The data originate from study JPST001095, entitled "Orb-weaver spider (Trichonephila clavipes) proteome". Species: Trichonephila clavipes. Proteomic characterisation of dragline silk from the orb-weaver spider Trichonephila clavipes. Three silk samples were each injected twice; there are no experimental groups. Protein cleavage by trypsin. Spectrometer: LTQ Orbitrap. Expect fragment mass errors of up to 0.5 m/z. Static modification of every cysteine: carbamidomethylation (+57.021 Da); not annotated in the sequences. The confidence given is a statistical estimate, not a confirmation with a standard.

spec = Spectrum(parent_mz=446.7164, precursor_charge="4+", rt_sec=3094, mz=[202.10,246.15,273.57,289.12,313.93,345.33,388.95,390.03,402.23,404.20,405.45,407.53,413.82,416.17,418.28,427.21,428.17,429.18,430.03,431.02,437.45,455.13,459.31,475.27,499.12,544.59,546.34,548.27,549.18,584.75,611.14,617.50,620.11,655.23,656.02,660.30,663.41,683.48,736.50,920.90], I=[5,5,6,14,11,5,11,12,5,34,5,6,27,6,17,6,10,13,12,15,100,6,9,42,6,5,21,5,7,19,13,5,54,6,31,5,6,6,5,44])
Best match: GRGPGGESGGAAAAAAAADGGR
Conf.: 0.70
Not ruled out: GRGPGGDSGAAAAAAAAADGGR, probability 0.15
Different peptides fit this precursor.
Neutral mass: 1782.836 Da
Peaks accounted for, taking the likeliest candidate: y6^2 273.57, y3 289.12, y4 404.20, y5 475.27, y6 546.34, b15^2 584.75, b7 or b16-18^2 611.14, y7 617.50, b16^2 620.11, b17^2 655.23